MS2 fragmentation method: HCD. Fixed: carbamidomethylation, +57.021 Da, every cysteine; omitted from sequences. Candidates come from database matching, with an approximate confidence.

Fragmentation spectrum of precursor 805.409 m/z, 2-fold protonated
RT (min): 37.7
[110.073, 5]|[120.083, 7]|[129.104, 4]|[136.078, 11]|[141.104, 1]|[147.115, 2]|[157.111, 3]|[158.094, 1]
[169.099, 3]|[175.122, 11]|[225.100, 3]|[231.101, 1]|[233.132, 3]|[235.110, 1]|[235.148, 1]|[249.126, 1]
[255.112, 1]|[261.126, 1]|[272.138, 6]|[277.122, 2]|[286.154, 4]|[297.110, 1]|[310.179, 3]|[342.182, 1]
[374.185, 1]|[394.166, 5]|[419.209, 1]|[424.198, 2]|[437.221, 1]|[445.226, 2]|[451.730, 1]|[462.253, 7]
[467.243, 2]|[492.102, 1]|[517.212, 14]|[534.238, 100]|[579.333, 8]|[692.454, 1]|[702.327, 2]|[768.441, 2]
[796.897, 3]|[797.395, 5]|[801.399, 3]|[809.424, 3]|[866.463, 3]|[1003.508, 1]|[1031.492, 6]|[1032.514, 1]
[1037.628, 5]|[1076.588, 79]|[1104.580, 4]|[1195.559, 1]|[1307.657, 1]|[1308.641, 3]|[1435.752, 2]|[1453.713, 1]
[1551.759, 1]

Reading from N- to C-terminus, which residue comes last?
Arginine, i.e. R.

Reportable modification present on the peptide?
No, nothing to report.

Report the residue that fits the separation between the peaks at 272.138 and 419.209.
The residue mass of phenylalanine (F) is 147.068, which matches the gap of 147.071.

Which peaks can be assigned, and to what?
y1+ +R = 175.122; y4+ +YIQ = 579.333; y6+ +TE = 809.424; y9+ +PAV = 1076.588; y12+ +DFD = 1453.713; b2+ +RD = 272.138; b3+ +F = 419.209; b4+ +D = 534.238; b6+ +PA = 702.327; b7+ +V = 801.399; b8++ +T = 451.730; b9+ +E = 1031.492; y1-H2O+ = 157.111; y1-NH3+ = 158.094; y2-NH3+ = 286.154; b2-NH3+ = 255.112; b4-NH3+ = 517.212; precursor-NH3++ = 796.897; internal-PA-CO = 141.104; internal-PA = 169.099; internal-TE = 231.101; internal-TEY = 394.166; F immonium = 120.083; Y immonium = 136.078; precursor-NH3++ isotope = 797.395

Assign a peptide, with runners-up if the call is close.
RDFDPAVTEYIQR - 0.99